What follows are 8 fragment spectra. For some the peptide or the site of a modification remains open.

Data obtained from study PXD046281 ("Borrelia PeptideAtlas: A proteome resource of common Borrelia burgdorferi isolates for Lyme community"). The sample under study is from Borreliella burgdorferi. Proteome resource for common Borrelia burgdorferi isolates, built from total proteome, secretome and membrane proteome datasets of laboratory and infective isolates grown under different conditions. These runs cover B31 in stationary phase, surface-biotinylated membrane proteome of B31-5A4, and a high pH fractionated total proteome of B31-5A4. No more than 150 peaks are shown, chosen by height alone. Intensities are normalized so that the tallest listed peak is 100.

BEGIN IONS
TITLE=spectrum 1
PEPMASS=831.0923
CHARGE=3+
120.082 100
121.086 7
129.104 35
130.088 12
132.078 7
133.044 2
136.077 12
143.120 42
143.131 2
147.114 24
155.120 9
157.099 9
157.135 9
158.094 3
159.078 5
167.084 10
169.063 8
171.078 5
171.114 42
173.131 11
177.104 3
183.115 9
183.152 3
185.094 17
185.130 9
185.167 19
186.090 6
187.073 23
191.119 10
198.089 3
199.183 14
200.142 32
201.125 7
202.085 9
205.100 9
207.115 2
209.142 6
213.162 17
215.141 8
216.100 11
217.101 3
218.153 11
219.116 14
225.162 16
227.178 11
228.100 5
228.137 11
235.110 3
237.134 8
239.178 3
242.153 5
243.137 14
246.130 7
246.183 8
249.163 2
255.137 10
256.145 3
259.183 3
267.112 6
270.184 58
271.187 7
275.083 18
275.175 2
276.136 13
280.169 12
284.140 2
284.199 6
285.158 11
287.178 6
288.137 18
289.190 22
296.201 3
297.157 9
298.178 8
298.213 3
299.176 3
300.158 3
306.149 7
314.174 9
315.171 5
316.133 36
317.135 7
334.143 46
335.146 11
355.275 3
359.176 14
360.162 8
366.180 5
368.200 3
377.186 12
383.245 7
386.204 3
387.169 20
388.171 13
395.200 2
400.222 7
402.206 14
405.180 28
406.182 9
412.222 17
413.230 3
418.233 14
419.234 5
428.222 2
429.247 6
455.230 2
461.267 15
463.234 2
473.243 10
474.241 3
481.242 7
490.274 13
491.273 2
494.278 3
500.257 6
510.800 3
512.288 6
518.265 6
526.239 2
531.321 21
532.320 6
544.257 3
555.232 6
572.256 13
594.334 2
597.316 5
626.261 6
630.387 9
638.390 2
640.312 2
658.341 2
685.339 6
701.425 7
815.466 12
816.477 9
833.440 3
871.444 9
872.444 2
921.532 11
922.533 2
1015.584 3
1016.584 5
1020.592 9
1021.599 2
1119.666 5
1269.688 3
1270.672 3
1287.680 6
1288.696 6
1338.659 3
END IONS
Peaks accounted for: [(120.082, "immonium F"), (334.143, "b3"), (316.133, "b3-H2O"), (129.104, "y1-H2O"), (200.142, "y2-H2O"), (405.180, "b4"), (147.114, "y1"), (187.073, "b2"), (289.190, "y3"), (531.321, "y5"), (387.169, "b4-H2O"), (418.233, "y4"), (276.136, "int. GFA"), (490.274, "a5"), (377.186, "a4"), (280.169, "int. IPS-H2O"), (815.466, "y8"), (130.088, "y1-NH3"), (218.153, "y2"), (335.146, "b3 iso1"), (285.158, "int. NAV"), (630.387, "y6"), (816.477, "y8 iso1"), (297.157, "int. NSI-H2O"), (406.182, "b4 iso1"), (314.174, "int. LEA"), (169.063, "b2-H2O"), (298.178, "int. IPS"), (121.086, "immonium F iso1"), (400.222, "y4-H2O"), (317.135, "b3-H2O iso1"), (701.425, "y7"), (306.149, "a3"), (201.125, "y2-NH3"), (518.265, "b5"), (500.257, "b5-H2O"), (429.247, "int. FAIP"), (532.320, "y5 iso1"), (284.199, "int. AVL"), (419.234, "y4 iso1"), (597.316, "b6-H2O"), (159.078, "a2"), (315.171, "int. NSI"), (1016.584, "y10 iso1"), (1015.584, "y10"), (386.204, "int. IGTN"), (299.176, "int. INA"), (1270.672, "y13-NH3"), (1269.688, "y13-H2O"), (133.044, "immonium C(cam)"), (491.273, "a5 iso1")]
Sequence: EGFAIPSIN(+0.98)C(+57.02)IGTNSINAVLEAAK as its M+1 isotope (prob. 55%) or EGFAIPSIN(+0.98)C(+57.02)IGTN(+0.98)SINAVLEAAK (prob. 15%) or EGFAIPSINC(+57.02)IGTN(+0.98)SINAVLEAAK as its M+1 isotope (prob. 10%) or something unlisted (prob. 20%)
A deamidated peptide is hard to tell from a heavier isotope of the unmodified one.

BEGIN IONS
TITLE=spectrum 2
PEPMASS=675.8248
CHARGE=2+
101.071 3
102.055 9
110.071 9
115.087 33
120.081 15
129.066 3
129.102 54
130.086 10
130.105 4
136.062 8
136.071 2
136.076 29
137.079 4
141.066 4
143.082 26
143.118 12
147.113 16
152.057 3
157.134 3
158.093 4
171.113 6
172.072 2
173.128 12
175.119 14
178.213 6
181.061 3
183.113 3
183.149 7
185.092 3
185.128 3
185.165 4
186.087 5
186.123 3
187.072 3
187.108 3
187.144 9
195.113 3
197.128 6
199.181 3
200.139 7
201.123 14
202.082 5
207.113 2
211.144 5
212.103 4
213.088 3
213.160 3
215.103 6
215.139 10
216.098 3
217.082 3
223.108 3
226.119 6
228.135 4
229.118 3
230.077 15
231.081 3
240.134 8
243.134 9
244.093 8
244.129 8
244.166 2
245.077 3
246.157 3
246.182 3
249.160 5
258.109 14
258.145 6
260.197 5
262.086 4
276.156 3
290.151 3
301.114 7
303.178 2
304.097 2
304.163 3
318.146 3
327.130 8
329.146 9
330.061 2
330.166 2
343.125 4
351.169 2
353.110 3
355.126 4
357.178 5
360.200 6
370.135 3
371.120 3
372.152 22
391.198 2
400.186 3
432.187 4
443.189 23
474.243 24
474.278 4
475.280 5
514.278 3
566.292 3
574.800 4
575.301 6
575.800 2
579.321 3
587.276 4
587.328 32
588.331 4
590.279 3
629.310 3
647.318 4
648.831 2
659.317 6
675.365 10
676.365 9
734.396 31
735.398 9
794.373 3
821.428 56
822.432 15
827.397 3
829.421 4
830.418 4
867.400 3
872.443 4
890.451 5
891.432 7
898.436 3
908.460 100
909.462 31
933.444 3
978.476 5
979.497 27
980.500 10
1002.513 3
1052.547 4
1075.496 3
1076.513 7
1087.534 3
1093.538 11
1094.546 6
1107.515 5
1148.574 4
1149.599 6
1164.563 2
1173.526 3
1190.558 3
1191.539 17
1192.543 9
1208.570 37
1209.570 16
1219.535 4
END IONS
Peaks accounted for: [(908.460, "y8"), (821.428, "y7"), (1208.570, "y11"), (587.328, "y5"), (734.396, "y6"), (909.462, "y8 iso1"), (979.497, "y9"), (474.243, "y4"), (1191.539, "y11-NH3"), (1209.570, "y11 iso1"), (120.081, "immonium F"), (822.432, "y7 iso1"), (175.119, "y1"), (1093.538, "y10"), (980.500, "y9 iso1"), (735.398, "y6 iso1"), (1192.543, "y11-NH3 iso1"), (891.432, "y8-NH3"), (1076.513, "y10-NH3"), (301.114, "int. DNA"), (1094.546, "y10 iso1"), (360.200, "y3"), (890.451, "y8-H2O"), (588.331, "y5 iso1"), (158.093, "y1-NH3"), (246.157, "y2"), (1190.558, "y11-H2O"), (229.118, "a2")]
Sequence: (+42.01)-VDNASSFLNNAR as its M+1 isotope (prob. 95%) or (+42.01)-VDN(+0.98)ASSFLNNAR (prob. 5%)
A deamidated peptide is hard to tell from a heavier isotope of the unmodified one.
PTMs: acetylation on the N-terminus
Formula: C56H88N18O21
Share of listed intensity explained: 41%
Order taken from the database: none

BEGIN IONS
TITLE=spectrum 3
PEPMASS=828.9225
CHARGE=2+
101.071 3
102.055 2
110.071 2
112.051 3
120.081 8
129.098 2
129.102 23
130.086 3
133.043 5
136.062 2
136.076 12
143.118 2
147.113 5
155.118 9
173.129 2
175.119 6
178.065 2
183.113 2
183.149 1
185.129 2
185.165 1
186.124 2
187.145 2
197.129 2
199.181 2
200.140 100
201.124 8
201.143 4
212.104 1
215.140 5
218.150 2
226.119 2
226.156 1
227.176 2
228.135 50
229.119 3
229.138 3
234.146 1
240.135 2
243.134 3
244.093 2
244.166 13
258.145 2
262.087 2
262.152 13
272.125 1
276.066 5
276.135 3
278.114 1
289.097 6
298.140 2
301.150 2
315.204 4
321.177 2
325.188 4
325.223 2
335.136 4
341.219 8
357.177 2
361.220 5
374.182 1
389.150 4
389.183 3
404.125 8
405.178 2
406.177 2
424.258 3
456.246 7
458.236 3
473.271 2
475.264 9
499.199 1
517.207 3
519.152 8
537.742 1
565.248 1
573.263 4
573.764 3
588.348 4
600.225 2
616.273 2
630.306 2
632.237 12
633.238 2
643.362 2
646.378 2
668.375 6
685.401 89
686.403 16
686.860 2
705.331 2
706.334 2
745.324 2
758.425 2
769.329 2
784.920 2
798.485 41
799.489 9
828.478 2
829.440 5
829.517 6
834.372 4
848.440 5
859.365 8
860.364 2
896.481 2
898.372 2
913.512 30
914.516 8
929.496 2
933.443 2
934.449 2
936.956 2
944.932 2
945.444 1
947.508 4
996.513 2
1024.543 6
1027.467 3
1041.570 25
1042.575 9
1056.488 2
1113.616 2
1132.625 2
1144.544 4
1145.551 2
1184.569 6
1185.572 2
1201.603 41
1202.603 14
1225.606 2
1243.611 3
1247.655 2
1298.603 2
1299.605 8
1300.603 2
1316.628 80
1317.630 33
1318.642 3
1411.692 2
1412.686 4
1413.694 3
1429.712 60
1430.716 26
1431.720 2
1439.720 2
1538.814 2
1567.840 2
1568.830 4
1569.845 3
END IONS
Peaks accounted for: none made
Sequence: no confident match

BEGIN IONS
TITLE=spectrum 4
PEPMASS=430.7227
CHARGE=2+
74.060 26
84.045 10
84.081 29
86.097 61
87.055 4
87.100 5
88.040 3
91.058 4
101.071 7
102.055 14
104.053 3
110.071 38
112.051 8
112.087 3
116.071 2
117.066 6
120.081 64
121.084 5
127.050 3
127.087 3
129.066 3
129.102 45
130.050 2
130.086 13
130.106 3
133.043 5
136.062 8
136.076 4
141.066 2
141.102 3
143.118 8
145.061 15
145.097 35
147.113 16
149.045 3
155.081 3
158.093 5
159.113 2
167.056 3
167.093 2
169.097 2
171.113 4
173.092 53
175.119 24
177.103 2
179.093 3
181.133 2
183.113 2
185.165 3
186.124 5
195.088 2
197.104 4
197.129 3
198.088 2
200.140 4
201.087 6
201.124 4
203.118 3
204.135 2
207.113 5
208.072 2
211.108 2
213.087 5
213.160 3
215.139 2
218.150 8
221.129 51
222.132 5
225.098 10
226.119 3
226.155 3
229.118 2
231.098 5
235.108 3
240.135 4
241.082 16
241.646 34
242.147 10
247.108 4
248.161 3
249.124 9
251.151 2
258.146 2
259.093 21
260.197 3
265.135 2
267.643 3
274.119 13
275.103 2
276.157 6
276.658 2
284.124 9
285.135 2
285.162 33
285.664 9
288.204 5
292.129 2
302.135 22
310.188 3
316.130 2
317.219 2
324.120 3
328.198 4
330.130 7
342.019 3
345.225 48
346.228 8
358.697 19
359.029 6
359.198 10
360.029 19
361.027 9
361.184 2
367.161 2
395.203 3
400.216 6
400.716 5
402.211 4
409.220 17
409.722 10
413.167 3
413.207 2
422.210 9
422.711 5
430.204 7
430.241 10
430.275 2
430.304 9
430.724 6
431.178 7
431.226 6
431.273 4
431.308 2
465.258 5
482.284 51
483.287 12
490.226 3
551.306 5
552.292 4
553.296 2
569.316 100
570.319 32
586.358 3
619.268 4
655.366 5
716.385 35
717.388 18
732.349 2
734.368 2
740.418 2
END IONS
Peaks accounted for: [(569.316, "y5"), (120.081, "immonium F"), (86.097, "immonium L/I"), (482.284, "y4"), (345.225, "y3"), (110.071, "immonium H"), (716.385, "y6"), (241.646, "y4^2+"), (285.162, "y5^2+"), (570.319, "y5 iso1"), (74.060, "immonium T"), (175.119, "y1"), (358.697, "y6^2+"), (717.388, "y6 iso1"), (483.287, "y4 iso1"), (359.198, "y6^2+ iso1"), (225.098, "int. SH"), (242.147, "y4^2+ iso1"), (285.664, "y5^2+ iso1"), (143.118, "int. GI-CO"), (346.228, "y3 iso1"), (276.157, "y5-H2O^2+"), (288.204, "y2"), (87.100, "immonium L/I iso1"), (121.084, "immonium F iso1"), (465.258, "y4-NH3"), (207.113, "int. FS-CO"), (551.306, "y5-H2O"), (158.093, "y1-NH3"), (197.104, "int. SH-CO"), (171.113, "int. GI"), (328.198, "y3-NH3"), (552.292, "y5-NH3"), (235.108, "int. FS"), (395.203, "int. SHGI"), (112.087, "immonium R-NH3"), (195.088, "int. HG"), (116.071, "a1"), (167.093, "int. HG-CO"), (276.658, "y5-H2O^2+ iso1"), (553.296, "y5-NH3 iso1")]
Sequence: (+42.01)-TFSHGIR as its M+1 isotope (prob. 90%)
PTMs: acetylation on the N-terminus
Formula: C38H58N12O11
Share of listed intensity explained: 49%
Order taken from the database: none

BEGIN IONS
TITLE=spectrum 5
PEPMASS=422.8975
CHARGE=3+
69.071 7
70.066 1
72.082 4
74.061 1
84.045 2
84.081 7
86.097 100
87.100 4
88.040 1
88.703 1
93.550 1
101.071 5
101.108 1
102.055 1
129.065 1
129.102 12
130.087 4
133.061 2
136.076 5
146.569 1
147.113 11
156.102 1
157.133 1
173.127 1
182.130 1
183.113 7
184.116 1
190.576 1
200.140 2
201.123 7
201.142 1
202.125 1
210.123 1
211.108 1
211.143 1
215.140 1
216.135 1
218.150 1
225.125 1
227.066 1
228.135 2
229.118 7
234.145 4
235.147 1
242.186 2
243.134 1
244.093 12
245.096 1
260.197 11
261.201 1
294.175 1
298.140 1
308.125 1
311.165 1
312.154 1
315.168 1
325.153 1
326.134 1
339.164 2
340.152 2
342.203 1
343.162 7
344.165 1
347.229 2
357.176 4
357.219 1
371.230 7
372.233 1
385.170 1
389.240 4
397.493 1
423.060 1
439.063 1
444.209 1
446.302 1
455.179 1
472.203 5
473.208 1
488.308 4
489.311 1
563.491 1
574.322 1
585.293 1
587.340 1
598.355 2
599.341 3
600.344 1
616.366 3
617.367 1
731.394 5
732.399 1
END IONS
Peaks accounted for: [(86.097, "immonium L/I"), (244.093, "int. NE"), (129.102, "y1-H2O"), (147.113, "y1"), (260.197, "y2"), (84.081, "immonium K-NH3"), (371.230, "b3"), (130.087, "y1-NH3"), (72.082, "immonium V"), (357.176, "int. LNE"), (389.240, "y3"), (87.100, "immonium L/I iso1"), (599.341, "y5-NH3"), (616.366, "y5"), (84.045, "immonium E-H2O"), (242.186, "y2-H2O"), (228.135, "int. LN"), (339.164, "int. LNE-H2O"), (598.355, "y5-H2O"), (200.140, "int. LN-CO"), (216.135, "int. SK"), (261.201, "y2 iso1"), (102.055, "immonium E"), (74.061, "y1^2+"), (617.367, "y5 iso1"), (600.344, "y5-NH3 iso1"), (243.134, "b2"), (101.108, "immonium K"), (245.096, "int. NE iso1"), (156.102, "b1"), (372.233, "b3 iso1"), (225.125, "b2-H2O"), (201.142, "int. LN-CO iso1"), (215.140, "a2")]
Sequence: (+42.01)-LSKVT(+79.97)LNEIK (prob. 70%) or (+42.01)-LS(+79.97)KVTLNEIK (prob. 25%)
The doubt is over which residue is modified.

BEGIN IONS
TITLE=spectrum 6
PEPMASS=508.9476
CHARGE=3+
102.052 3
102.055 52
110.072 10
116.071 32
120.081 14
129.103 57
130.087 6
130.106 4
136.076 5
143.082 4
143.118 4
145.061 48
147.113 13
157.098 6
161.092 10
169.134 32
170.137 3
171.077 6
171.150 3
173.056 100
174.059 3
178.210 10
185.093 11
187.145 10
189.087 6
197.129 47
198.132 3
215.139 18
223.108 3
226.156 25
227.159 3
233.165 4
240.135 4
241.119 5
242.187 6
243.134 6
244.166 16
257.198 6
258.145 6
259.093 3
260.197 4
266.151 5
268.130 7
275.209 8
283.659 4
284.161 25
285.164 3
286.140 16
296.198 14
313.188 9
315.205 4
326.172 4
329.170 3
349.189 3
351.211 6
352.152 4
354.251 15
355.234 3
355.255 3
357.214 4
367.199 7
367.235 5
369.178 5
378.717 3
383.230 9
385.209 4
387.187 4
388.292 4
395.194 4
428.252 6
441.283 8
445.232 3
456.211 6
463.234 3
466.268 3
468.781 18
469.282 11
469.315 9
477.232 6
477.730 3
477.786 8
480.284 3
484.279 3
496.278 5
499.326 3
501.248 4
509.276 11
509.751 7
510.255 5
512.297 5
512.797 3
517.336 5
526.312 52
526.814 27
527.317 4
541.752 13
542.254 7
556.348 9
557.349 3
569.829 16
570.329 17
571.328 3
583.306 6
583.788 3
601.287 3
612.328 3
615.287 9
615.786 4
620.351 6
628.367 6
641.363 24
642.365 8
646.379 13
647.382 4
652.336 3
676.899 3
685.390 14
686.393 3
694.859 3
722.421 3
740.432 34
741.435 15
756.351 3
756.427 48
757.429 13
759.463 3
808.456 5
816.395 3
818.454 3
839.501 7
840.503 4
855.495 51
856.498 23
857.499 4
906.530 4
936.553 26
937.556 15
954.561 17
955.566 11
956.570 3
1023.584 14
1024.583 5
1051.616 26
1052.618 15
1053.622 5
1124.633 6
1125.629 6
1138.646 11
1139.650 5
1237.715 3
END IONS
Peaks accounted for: [(526.312, "y10^2+"), (102.055, "immonium E"), (855.495, "y8"), (756.427, "y7"), (116.071, "y1"), (526.814, "y10^2+ iso1"), (936.553, "y9-H2O"), (1051.616, "y10"), (284.161, "int. SPV"), (226.156, "y2-H2O"), (856.498, "y8 iso1"), (468.781, "y9-H2O^2+"), (570.329, "y11^2+ iso1"), (954.561, "y9"), (286.140, "int. TSP"), (244.166, "y2"), (569.829, "y11^2+"), (1052.618, "y10 iso1"), (937.556, "y9-H2O iso1"), (354.251, "y3-H2O"), (685.390, "y6"), (296.198, "int. PVV"), (757.429, "y7 iso1"), (1138.646, "y11"), (955.566, "y9 iso1"), (469.282, "y9-H2O^2+ iso1"), (469.315, "y4"), (556.348, "y5"), (313.188, "int. SPK"), (383.230, "int. SPVV"), (477.786, "y9^2+"), (441.283, "int. SPKK"), (268.130, "int. TSP-H2O"), (428.252, "y8^2+"), (583.306, "int. PVVAES"), (620.351, "y12^2+"), (496.278, "int. PVVAE"), (266.151, "int. SPV-H2O"), (367.235, "int. PVVA"), (1053.622, "y10 iso2"), (1139.650, "y11 iso1"), (857.499, "y8 iso2"), (527.317, "y10^2+ iso2"), (385.209, "int. TSPV"), (387.187, "int. VAES"), (355.234, "y3-NH3"), (557.349, "y5 iso1"), (355.255, "y3-H2O iso1"), (676.899, "y13^2+"), (686.393, "y6 iso1"), (956.570, "y9 iso2"), (285.164, "int. SPV iso1"), (378.717, "y7^2+"), (227.159, "y2-H2O iso1")]
Sequence: (+42.01)-ELTSPVVAESPKKP as its M+1 isotope (prob. 90%)
PTMs: acetylation on the N-terminus
Formula: C68H114N16O23
Share of listed intensity explained: 47%
Order taken from the database: P11-K12

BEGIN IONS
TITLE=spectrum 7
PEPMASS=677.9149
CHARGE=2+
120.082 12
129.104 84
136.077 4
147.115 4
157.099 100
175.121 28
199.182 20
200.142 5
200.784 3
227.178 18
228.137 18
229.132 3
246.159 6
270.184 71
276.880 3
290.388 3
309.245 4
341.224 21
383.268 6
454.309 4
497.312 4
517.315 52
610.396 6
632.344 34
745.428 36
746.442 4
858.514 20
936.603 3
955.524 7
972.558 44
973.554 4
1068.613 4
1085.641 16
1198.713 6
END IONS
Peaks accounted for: [(517.315, "y5"), (972.558, "y9"), (745.428, "y7"), (632.344, "y6"), (175.121, "y1"), (341.224, "int. LLN"), (858.514, "y8"), (1085.641, "y10"), (955.524, "y9-NH3"), (246.159, "y2"), (973.554, "y9 iso1"), (1068.613, "y10-NH3"), (454.309, "int. LLNL"), (746.442, "y7 iso1"), (229.132, "y2-NH3")]
Sequence: (+42.01)-ILLNLIDSAIAR as its M+1 isotope (prob. 99%)
PTMs: acetylation on the N-terminus
Formula: C61H108N16O18
Share of listed intensity explained: 43%
Order taken from the database: I1-L2, S8-I10

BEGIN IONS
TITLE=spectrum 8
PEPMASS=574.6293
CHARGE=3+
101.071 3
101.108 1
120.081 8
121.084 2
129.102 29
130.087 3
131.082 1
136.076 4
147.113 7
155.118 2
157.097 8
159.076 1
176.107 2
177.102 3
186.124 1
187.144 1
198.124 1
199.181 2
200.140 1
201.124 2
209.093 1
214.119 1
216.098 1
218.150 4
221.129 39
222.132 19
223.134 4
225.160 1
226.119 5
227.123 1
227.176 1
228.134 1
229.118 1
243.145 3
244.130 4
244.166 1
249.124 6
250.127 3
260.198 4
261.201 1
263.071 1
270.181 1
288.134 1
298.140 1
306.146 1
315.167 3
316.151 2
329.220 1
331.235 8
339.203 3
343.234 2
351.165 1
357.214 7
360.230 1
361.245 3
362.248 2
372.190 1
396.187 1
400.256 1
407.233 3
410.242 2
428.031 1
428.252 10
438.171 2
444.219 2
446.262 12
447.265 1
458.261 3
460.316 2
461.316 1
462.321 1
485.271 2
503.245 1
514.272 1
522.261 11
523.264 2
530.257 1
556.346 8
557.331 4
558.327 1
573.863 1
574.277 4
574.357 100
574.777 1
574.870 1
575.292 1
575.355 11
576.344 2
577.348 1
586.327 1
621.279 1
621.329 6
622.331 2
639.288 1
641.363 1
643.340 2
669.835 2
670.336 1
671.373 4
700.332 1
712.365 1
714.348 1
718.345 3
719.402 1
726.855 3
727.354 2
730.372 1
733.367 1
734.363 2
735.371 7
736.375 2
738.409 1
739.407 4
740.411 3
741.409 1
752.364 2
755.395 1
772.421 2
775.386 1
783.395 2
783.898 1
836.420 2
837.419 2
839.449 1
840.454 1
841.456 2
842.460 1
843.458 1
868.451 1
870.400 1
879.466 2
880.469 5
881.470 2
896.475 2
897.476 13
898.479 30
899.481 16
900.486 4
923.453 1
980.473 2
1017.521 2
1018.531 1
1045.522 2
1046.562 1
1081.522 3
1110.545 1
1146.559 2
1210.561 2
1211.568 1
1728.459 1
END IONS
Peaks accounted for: [(129.102, "y1-H2O"), (522.261, "y4"), (735.371, "y6"), (147.113, "y1"), (621.329, "y5"), (671.373, "y6-CH4SO"), (557.331, "y5-CH4SO"), (260.198, "y2"), (1081.522, "y10"), (718.345, "y6-NH3"), (458.261, "y4-CH4SO"), (407.233, "y3"), (726.855, "y13^2+"), (130.087, "y1-NH3"), (1210.561, "y11"), (783.395, "y14^2+"), (523.264, "y4 iso1"), (1017.521, "y10-CH4SO"), (980.473, "y9"), (669.835, "y12^2+"), (727.354, "y13^2+ iso1"), (836.420, "y7"), (736.375, "y6 iso1"), (837.419, "y7 iso1"), (772.421, "y7-CH4SO"), (343.234, "y3-CH4SO"), (1146.559, "y11-CH4SO"), (622.331, "y5 iso1"), (261.201, "y2 iso1"), (558.327, "y5-CH4SO iso1"), (783.898, "y14^2+ iso1"), (670.336, "y12^2+ iso1"), (923.453, "y8"), (101.108, "immonium K"), (868.451, "b8-NH3"), (1211.568, "y11 iso1"), (1018.531, "y10-CH4SO iso1")]
Sequence: (+42.01)-ILNKETGSTNVDM(+15.99)LK as its M+1 isotope (prob. 80%) or (+42.01)-ILN(+0.98)KETGSTNVDM(+15.99)LK (prob. 5%)
A deamidated peptide is hard to tell from a heavier isotope of the unmodified one.